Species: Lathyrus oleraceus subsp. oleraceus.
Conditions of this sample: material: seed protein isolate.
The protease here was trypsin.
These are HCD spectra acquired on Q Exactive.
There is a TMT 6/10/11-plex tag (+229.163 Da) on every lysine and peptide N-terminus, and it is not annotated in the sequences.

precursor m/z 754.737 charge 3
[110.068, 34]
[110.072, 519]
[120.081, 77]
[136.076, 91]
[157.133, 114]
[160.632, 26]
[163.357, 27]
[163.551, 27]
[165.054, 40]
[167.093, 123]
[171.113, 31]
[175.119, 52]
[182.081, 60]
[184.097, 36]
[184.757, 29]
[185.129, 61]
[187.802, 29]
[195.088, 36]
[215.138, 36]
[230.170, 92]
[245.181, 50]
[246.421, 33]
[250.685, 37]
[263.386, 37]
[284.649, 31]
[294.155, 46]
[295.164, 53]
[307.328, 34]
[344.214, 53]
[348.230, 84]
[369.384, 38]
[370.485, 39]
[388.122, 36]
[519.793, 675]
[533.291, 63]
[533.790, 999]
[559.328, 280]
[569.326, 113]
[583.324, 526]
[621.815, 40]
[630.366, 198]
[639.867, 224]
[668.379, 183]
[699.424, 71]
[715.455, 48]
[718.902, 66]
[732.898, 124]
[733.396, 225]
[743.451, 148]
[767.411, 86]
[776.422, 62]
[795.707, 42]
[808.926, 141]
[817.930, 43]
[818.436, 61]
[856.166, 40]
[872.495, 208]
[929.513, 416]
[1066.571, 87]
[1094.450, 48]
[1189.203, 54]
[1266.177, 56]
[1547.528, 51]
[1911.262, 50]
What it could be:
  TLDAIEGHVLGESTLMAIY, almost certain
PTMs: only the fixed ones; Calculated mass: 2261.1816 Da; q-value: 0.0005; Precursor neutral mass: 2261.189 Da; Stretches of unproven order: T1-D3, T14-A17
Fragment matches: y1+ +Y 182.081, y2+ +I 295.164, b3+ +TLD 559.328, b4+ +A 630.366, b5+ +I 743.451, b6+ +E 872.495, b7+ +G 929.513, b8+ +H 1066.571, b8++ 533.790, b9++ +V 583.324, b10++ +L 639.867, b11++ +G 668.379, b12++ +E 732.898, b13++ +S 776.422, b13-H2O++ 767.411, b14-H2O++ 817.930, a5+ 715.455, int AI-CO 157.133, int GH-CO 167.093, int LG 171.113, int AI 185.129, int GH 195.088, int TL 215.138, int GHV 294.155, immonium H 110.072, immonium Y 136.076, whole tag 230.170, b14-H2O++ iso1 818.436